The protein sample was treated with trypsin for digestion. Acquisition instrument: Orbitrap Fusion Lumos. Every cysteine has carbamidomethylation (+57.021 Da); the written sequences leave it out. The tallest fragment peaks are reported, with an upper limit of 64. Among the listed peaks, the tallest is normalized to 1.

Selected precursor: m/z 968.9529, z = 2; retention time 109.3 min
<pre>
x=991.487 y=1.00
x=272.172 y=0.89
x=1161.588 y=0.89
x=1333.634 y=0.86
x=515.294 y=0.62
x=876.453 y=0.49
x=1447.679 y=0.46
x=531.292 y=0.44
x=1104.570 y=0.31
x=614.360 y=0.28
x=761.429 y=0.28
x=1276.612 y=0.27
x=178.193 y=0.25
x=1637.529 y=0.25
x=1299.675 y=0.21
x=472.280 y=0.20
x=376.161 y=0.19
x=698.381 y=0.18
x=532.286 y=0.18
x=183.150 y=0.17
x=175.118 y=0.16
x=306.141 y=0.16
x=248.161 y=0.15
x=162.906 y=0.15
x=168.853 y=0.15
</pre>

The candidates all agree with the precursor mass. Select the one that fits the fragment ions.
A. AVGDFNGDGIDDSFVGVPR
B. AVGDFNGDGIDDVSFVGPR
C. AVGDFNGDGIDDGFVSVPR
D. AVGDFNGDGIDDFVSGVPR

D fits best. A count of matched b and y ions gives 10 for A, 10 for B, 10 for C and 12 for D.

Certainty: 99%
Explained peaks: y1 +R = 175.118; y2 +P = 272.172; y5 +SGV = 515.294; y6 +V = 614.360; y7 +F = 761.429; y8 +D = 876.453; y9 +D = 991.487; y10 +I = 1104.570; y11 +G = 1161.588; y12 +D = 1276.612; y13 +G = 1333.634; y14 +N = 1447.679